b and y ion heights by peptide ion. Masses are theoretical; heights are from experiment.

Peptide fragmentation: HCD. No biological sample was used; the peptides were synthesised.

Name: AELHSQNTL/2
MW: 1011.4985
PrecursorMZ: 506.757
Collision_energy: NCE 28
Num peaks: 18
132.102 495 y1
201.087 420 b2
233.150 532 y2
314.171 42 b3
333.664 26 b6^2+
347.193 37 y3
390.685 261 b7^2+
441.209 737 b8^2+
451.230 280 b4
475.251 334 y4
538.262 150 b5
562.283 31 y5
666.321 436 b6
699.342 40 y6
780.363 999 b7
812.426 122 y7
881.411 462 b8
941.469 16 y8

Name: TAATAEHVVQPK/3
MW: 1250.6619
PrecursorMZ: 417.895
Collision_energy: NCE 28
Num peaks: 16
147.113 137 y1
173.092 447 b2
244.129 61 b3
244.166 378 y2
345.177 39 b4
354.214 157 y6^2+
372.224 43 y3
418.735 73 y7^2+
454.253 240 y8^2+
471.293 103 y4
504.777 352 y9^2+
540.296 999 y10^2+
570.361 118 y5
575.814 338 y11^2+
707.420 104 y6
907.500 85 y8

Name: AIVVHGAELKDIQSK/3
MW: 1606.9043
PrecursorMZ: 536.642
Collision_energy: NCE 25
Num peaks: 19
147.113 8 y1
185.128 223 b2
234.145 15 y2
284.197 127 b3
359.708 13 y6^2+
383.265 14 b4
416.250 155 y7^2+
520.324 15 b5
544.801 106 y10^2+
567.319 14 b11^2+
590.314 53 y5
613.330 422 y11^2+
662.865 538 y12^2+
712.399 999 y13^2+
718.409 11 y6
768.941 22 y14^2+
777.425 77 b8
890.509 27 b9
1088.595 37 y10

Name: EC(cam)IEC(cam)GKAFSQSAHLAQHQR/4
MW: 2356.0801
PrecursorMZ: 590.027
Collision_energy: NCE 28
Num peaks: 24
175.119 28 y1
290.081 102 b2
303.178 24 y2
403.165 23 b3
421.550 35 y11^3+
440.236 29 y3
445.241 56 y7^2+
470.573 37 y12^3+
480.760 34 y8^2+
524.276 111 y9^2+
536.950 18 y14^3+
555.957 190 y15^3+
568.295 39 y4
588.305 58 y10^2+
609.301 619 y16^3+
631.821 280 y11^2+
639.332 93 y5
652.315 999 y17^3+
690.010 739 y18^3+
705.355 129 y12^2+
740.874 145 y13^2+
743.353 79 y19^3+
752.416 47 y6
833.432 50 y15^2+

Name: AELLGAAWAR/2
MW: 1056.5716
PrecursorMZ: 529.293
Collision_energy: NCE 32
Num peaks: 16
175.119 58 y1
201.087 524 b2
246.156 26 y2
314.171 350 b3
372.711 12 y7^2+
427.255 13 b4
429.253 4 y8^2+
432.235 68 y3
503.272 111 y4
555.314 5 b6
574.310 100 y5
626.351 3 b7
631.331 999 y6
744.415 444 y7
857.499 220 y8
986.542 7 y9

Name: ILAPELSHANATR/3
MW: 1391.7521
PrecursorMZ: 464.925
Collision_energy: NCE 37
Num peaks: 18
175.119 239 y1
227.175 604 b2
276.167 53 y2
298.213 36 b3
335.175 395 y6^2+
347.204 100 y3
378.691 231 y7^2+
435.233 207 y8^2+
461.247 294 y4
499.754 155 y9^2+
532.284 760 y5
548.281 511 y10^2+
583.799 57 y11^2+
669.343 613 y6
756.375 999 y7
869.459 575 y8
998.501 392 y9
1095.554 115 y10

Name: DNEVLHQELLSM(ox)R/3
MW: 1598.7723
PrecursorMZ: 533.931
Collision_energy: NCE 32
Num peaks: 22
175.119 200 y1
205.097 21 y3^2+
230.077 600 b2
261.639 59 y4^2+
322.154 65 y2
359.120 326 b3
409.186 652 y3
446.731 19 y7^2+
458.188 46 b4
515.261 999 y8^2+
522.270 699 y4
571.803 620 y9^2+
621.337 375 y10^2+
635.354 244 y5
685.858 377 y11^2+
742.880 20 y12^2+
764.397 228 y6
836.390 32 b7
892.456 412 y7
965.432 94 b8
1029.515 65 y8
1142.599 15 y9

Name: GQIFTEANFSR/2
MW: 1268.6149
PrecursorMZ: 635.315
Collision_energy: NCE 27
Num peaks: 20
175.119 26 y1
186.087 999 b2
262.151 46 y2
299.171 316 b3
409.219 44 y3
412.698 11 y7^2+
446.240 33 b4
486.233 24 y8^2+
523.262 91 y4
542.775 24 y9^2+
547.287 19 b5
594.299 235 y5
606.804 1 y10^2+
676.330 10 b6
723.342 252 y6
747.367 5 b7
824.390 681 y7
971.458 982 y8
1008.479 4 b9
1084.542 369 y9

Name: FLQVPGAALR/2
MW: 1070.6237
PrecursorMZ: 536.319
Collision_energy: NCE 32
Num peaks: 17
175.119 51 y1
261.160 127 b2
288.203 152 y2
292.679 89 y6^2+
342.214 9 y7^2+
359.240 4 y3
389.218 282 b3
406.243 3 y8^2+
430.277 8 y4
462.785 16 y9^2+
487.299 31 y5
488.287 30 b4
584.352 999 y6
683.420 205 y7
713.398 8 b7
811.478 219 y8
924.562 14 y9

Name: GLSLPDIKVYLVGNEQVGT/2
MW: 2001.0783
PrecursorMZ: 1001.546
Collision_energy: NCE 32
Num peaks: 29
120.066 16 y1
171.113 219 b2
177.087 58 y2
258.145 999 b3
276.155 61 y3
371.229 100 b4
404.214 73 y4
583.309 54 b6
678.400 111 b13^2+
696.393 82 b7
735.422 50 b14^2+
799.943 129 b15^2+
803.389 55 y8
816.436 25 y15^2+
824.488 25 b8
913.507 31 b17^2+
916.473 31 y9
916.494 31 y17^2+
923.556 261 b9
1086.619 240 b10
1199.703 240 b11
1298.772 268 b12
1306.700 27 y12
1355.793 54 b13
1419.784 50 y13
1469.836 29 b14
1598.879 81 b15
1631.864 75 y15
1726.937 17 b16

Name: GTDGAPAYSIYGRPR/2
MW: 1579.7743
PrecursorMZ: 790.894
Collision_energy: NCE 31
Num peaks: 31
159.076 21 b2
175.119 38 y1
272.172 111 y2
274.103 18 b3
331.125 38 b4
402.162 63 b5
424.741 7 y7^2+
428.273 8 y3
485.294 34 y4
499.215 5 b6
506.272 16 y8^2+
541.791 6 y9^2+
570.252 11 b7
590.317 417 y10^2+
625.836 42 y11^2+
648.358 46 y5
654.346 999 y12^2+
703.839 7 b14^2+
711.860 52 y13^2+
733.315 7 b8
761.442 24 y6
762.384 10 y14^2+
820.347 7 b9
848.474 57 y7
1011.537 37 y8
1082.574 19 y9
1179.627 145 y10
1250.664 8 y11
1307.686 6 y12
1309.617 27 b13
1406.670 9 b14

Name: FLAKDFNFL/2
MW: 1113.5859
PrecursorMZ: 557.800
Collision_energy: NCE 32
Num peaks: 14
132.102 441 y1
261.160 515 b2
279.170 450 y2
332.197 109 b3
418.719 50 b7^2+
460.292 35 b4
540.282 34 y4
575.319 189 b5
722.387 277 b6
783.404 130 y6
836.430 999 b7
854.441 756 y7
967.525 141 y8
983.499 139 b8

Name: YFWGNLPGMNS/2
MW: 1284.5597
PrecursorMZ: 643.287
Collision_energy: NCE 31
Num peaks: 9
106.050 37 y1
220.093 339 y2
311.139 137 b2
351.133 87 y3
505.208 999 y5
554.240 119 b4
618.292 199 y6
781.367 211 b6
935.441 100 b8

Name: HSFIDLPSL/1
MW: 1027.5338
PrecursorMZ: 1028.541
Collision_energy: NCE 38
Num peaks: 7
219.134 34 y2
225.098 999 b2
316.187 129 y3
372.167 396 b3
485.251 143 b4
600.278 507 b5
713.362 47 b6